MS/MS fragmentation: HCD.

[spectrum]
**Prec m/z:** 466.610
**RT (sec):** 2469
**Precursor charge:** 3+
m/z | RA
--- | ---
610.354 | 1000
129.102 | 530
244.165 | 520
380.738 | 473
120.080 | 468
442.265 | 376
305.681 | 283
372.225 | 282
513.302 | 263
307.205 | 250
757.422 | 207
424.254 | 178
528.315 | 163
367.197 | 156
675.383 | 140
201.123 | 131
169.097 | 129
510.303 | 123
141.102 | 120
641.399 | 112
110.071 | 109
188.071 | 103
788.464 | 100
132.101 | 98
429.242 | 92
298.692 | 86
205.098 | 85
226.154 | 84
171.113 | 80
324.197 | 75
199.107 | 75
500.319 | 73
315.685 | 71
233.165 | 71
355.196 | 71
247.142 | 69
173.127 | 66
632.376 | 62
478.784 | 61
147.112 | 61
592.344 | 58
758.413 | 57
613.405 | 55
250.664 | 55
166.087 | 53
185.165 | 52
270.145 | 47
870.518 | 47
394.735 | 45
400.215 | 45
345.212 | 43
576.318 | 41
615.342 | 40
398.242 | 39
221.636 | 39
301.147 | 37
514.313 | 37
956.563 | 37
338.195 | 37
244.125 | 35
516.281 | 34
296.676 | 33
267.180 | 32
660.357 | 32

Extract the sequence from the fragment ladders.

Precursor at m/z 466.610 and 3+, hence neutral mass 1396.808 Da.

y ions in order from the C-terminus, measured from water plus a proton (19.018):
y1 147.112: +128.094 = K
y2 244.165: +97.053 = P
y3 345.212: +101.047 = T
y4 442.265: +97.053 = P
y5 513.302: +71.037 = A
y6 610.354: +97.052 = P
y7 757.422: +147.068 = F
What is left from the last y ion to MH+: 640.39 = a gap (residues unknown)

The b series is read from the N-terminus and starts from a proton (1.007):
b ion 301.147: +300.140 = tentatively H + Y, or N + W, order unknown
b ion 429.242: +128.095 = K
b ion 528.315: +99.073 = V
b ion 641.399: +113.084 = L/I
b ion 788.464: +147.065 = F
b ion 956.563: +168.099 = tentatively A + P, order unknown

From these steps alone: [300.140]KVLFPAPTPK. Read L as L or I.

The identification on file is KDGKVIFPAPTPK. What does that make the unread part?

Gap 300.140 -> KDG (300.143)
The peptide's calculated mass is 1396.808 Da.

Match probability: 99%
Interpreted peaks: 120.080 (imm F), 129.102 (y1-H2O), 141.102 (internal PA-CO), 147.112 (y1), 169.097 (internal PA), 171.113 (internal PT-CO), 199.107 (internal PT), 221.636 (y4^2+), 226.154 (y2-H2O), 244.165 (y2), 270.145 (internal APT), 296.676 (y6-H2O^2+), 301.147 (b3), 305.681 (y6^2+), 345.212 (y3), 367.197 (internal PAPT), 394.735 (b7^2+), 400.215 (internal DGKV), 424.254 (y4-H2O), 429.242 (b4), 442.265 (y4), 478.784 (b9^2+), 500.319 (a5), 510.303 (b5-H2O), 513.302 (y5), 528.315 (b5), 592.344 (y6-H2O), 610.354 (y6), 613.405 (a6), 641.399 (b6), 757.422 (y7), 788.464 (b7), 956.563 (b9)